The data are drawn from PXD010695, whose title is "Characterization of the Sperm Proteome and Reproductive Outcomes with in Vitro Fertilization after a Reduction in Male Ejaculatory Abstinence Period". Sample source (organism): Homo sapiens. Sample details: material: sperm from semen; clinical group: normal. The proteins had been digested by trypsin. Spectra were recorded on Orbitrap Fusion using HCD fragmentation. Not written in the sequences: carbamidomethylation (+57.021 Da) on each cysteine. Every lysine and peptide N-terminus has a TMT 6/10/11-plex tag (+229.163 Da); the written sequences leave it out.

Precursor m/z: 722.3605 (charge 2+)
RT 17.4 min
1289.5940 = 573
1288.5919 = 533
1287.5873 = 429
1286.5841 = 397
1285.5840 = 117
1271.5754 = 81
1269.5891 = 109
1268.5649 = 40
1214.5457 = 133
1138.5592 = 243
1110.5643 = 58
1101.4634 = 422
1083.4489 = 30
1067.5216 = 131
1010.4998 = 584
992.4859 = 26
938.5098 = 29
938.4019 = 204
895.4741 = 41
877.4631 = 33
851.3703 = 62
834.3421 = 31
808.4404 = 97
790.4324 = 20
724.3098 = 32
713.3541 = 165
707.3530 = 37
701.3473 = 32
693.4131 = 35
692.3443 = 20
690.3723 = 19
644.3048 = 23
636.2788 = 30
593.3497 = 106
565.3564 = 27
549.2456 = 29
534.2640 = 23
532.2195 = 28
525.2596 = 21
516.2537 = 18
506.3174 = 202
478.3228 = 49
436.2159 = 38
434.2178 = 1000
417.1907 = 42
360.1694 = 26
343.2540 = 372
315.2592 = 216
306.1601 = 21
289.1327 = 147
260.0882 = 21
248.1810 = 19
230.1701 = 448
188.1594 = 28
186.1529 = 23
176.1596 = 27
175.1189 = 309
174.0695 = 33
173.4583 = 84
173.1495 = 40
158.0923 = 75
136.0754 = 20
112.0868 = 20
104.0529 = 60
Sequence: LYSQSSDGAMR
P(correct): 0.99
Chemical formula: C57[13C]4H99N16[15N]O21S
Calculated monoisotopic mass: 1442.7027 Da
Precursor mass error: +2.6 ppm
Protein: Interferon-inducible GTPase 5 (IRGC, Q6NXR0)
Position in protein: 346-356
Order not shown by the fragments: Q4-S5
Peaks accounted for:
175.1189: y1
306.1601: y2
434.2178: y4
549.2456: y5
636.2788: y6
851.3703: y8
938.4019: y9
1101.4634: y10
343.2540: b1
506.3174: b2
593.3497: b3
808.4404: b5
895.4741: b6
1010.4998: b7
1067.5216: b8
1138.5592: b9
1269.5891: b10
158.0923: y1-NH3
289.1327: y2-NH3
360.1694: y3-NH3
417.1907: y4-NH3
532.2195: y5-NH3
834.3421: y8-NH3
1083.4489: y10-H2O
790.4324: b5-H2O
877.4631: b6-H2O
992.4859: b7-H2O
315.2592: a1
478.3228: a2
565.3564: a3
1110.5643: a9
713.3541: precursor-H2O++
260.0882: int. SDG
104.0529: immonium M
112.0868: immonium R-NH3
136.0754: immonium Y
230.1701: intact tag